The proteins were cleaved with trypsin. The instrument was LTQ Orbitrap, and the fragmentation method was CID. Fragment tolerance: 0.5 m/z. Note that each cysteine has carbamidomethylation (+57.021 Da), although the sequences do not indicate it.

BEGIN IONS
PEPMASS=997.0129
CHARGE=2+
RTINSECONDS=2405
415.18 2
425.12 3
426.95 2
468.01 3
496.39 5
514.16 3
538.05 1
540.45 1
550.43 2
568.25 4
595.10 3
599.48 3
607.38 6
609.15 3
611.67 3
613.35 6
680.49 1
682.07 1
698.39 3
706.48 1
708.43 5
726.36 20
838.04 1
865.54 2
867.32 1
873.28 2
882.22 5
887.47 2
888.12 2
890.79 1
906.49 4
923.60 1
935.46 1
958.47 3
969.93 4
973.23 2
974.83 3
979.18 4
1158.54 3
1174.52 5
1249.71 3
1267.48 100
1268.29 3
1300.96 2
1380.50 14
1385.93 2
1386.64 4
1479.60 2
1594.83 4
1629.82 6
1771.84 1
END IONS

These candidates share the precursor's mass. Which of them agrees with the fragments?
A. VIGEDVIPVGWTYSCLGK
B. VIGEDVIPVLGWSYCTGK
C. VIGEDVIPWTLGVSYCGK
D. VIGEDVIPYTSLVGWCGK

D. b and y ions matched: 9 for A, 9 for B, 9 for C and 15 for D.

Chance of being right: 0.99
Interpreted peaks: [(550.43, "y4"), (607.38, "y5"), (906.49, "y8"), (1267.48, "y11"), (1380.50, "y12"), (1594.83, "y14"), (514.16, "b5"), (613.35, "b6"), (726.36, "b7"), (1174.52, "b11"), (1386.64, "b13"), (1629.82, "b15"), (1249.71, "y11-H2O"), (496.39, "b5-H2O"), (595.10, "b6-H2O"), (708.43, "b7-H2O"), (1771.84, "b16-H2O"), (698.39, "a7"), (958.47, "a9"), (1268.29, "y11 M+1")]